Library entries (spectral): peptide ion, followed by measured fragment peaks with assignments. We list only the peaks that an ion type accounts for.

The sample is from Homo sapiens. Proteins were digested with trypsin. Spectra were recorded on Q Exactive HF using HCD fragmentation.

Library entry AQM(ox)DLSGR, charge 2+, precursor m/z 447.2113
158.092	17	y1-NH3
175.119	50	y1
183.076	48	b2-NH3
200.103	48	b2
232.141	15	y2
319.172	36	y3
402.686	35	y7-H2O^2+
432.255	45	y4
547.283	62	y5
630.320	100	y6-CH4SO
694.318	70	y6
805.344	15	y7-NH3
Probability: 99%